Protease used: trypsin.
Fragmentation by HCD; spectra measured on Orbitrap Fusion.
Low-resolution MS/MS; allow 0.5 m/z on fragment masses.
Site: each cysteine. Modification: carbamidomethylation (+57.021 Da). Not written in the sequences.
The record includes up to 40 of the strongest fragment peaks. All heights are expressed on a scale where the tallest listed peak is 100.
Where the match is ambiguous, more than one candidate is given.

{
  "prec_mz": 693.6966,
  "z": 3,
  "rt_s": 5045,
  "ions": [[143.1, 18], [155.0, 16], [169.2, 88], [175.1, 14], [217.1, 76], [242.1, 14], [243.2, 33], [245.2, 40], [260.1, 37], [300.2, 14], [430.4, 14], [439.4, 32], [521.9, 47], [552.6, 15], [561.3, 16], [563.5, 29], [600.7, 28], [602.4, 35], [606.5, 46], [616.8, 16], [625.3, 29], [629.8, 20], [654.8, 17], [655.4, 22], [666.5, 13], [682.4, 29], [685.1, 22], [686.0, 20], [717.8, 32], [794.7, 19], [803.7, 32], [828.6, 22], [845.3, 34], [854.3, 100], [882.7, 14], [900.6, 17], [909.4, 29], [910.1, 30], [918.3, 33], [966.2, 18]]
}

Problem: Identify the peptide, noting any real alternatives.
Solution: LMQTGDALQMLFKGEQIR
ID confidence: 0.99

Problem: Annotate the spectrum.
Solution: y15²⁺ = 854.3, a2 = 217.1, b2 = 245.2, y5 = 602.4, y16²⁺ = 918.3, y14²⁺ = 803.7, y7²⁺ = 439.4, y12²⁺ = 717.8, y11²⁺ = 682.4, y10²⁺ = 625.3, y14-H2O²⁺ = 794.7, y9²⁺ = 561.3, y9-H2O²⁺ = 552.6, y1 = 175.1, b12-H2O²⁺ = 666.5

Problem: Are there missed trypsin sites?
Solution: Yes, 1: after K13.

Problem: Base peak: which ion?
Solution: m/z 854.3, ion y15²⁺, the last 15 residues (TGDALQMLFKGEQIR), charge 2+.

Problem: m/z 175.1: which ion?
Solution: m/z 175.1 is identified as y1, representing the last residue (R), charge 1+.

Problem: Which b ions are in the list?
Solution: b2.